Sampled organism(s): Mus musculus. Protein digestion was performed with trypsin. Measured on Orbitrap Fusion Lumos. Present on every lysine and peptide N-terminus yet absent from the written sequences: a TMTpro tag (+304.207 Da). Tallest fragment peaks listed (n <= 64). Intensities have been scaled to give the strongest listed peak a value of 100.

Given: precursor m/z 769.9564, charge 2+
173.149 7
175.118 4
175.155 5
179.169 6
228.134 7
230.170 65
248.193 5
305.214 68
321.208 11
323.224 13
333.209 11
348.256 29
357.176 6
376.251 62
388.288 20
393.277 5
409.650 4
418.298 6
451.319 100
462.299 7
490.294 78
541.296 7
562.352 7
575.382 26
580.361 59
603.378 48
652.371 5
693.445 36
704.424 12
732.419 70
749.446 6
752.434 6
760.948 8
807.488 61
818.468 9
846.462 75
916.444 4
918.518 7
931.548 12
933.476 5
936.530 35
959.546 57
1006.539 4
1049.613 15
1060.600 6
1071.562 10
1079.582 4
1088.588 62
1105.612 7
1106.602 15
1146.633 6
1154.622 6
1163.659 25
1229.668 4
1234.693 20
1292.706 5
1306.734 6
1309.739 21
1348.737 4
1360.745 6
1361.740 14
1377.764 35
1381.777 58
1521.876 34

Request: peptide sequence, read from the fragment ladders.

Since the precursor at m/z 769.9564 has charge 2+, its neutral mass is 1537.898 Da.

The y ions, taken from the C-terminus, build up from water plus a proton (19.018):
y1 451.319: +432.301 = K(+304.21)
y2 580.361: +129.042 = E
y3 693.445: +113.084 = L/I
y4 807.488: +114.043 = N
y5 936.530: +129.042 = E
y6 1049.613: +113.083 = L/I
y7 1163.659: +114.046 = N
Gap from the last y ion to MH+: 375.25 = A with the terminal +304.21

b series, reading in from the N-terminus, initial value a proton (1.007):
b1 376.251: +375.244 = A with the terminal +304.21
b2 490.294: +114.043 = N
b3 603.378: +113.084 = L/I
b4 732.419: +129.041 = E
b5 846.462: +114.043 = N
b6 959.546: +113.084 = L/I
b7 1088.588: +129.042 = E
From the last b ion up to MH+ less water: 432.31 = K(+304.21)

ANLENLEK matches; calculated mass 1537.896 Da. These steps cannot tell L from I.

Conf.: confident, 99%
Matched peaks: 228.134 -> internal-NL, 305.214 -> cleaved tag, 348.256 -> a1, 357.176 -> internal-NLE, 376.251 -> b1, 451.319 -> y1, 462.299 -> a2, 490.294 -> b2, 562.352 -> y2-H2O, 575.382 -> a3, 580.361 -> y2, 603.378 -> b3, 693.445 -> y3, 704.424 -> a4, 732.419 -> b4, 760.948 -> p-H2O++, 807.488 -> y4, 818.468 -> a5, 846.462 -> b5, 918.518 -> y5-H2O, 931.548 -> a6, 936.530 -> y5, 959.546 -> b6, 1049.613 -> y6, 1060.600 -> a7, 1071.562 -> b7-NH3, 1088.588 -> b7, 1146.633 -> y7-NH3, 1163.659 -> y7